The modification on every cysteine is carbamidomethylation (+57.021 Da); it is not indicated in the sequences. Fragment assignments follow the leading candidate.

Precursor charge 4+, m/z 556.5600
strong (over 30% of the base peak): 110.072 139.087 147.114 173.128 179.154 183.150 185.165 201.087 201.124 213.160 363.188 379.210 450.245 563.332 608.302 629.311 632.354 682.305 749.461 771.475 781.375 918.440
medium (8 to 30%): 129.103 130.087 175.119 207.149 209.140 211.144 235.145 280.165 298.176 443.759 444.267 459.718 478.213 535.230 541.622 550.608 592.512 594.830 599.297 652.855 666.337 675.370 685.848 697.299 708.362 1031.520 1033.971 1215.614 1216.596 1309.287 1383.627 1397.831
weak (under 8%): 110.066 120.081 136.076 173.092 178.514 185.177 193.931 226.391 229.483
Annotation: 147.114 (y1 +K) | 363.188 (y3 +TD) | 478.213 (y4 +D) | 535.230 (y5 +G) | 682.305 (y6 +F) | 781.375 (y7 +V) | 918.440 (y8 +H) | 459.718 (y8 2+) | 1031.520 (y9 +L) | 1215.614 (y11 +PS) | 608.302 (y11 2+) | 708.362 (y13 2+ +SL) | 201.124 (b2 +SI) | 771.475 (b14 2+) | 129.103 (y1-H2O) | 130.087 (y1-NH3) | 173.092 (y3-H2O 2+) | 599.297 (y11-H2O 2+) | 173.128 (a2) | 183.150 (internal PL-CO) | 211.144 (internal PL) | 280.165 (internal PLS-H2O) | 298.176 (internal PLS) | 110.072 (immonium H) | 120.081 (immonium F)
Peptide call: SILQRPLSLPSLHVFGDTDK (firm, 99%)
Theoretical neutral mass: 2222.2059 Da; Bond coverage: 11 of 19; From protein: Esterase OVCA2 (OVCA2, Q8WZ82); Species: Homo sapiens; Measured neutral mass: 2222.211 Da

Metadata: The sample comes from Homo sapiens. Fragmentation: HCD.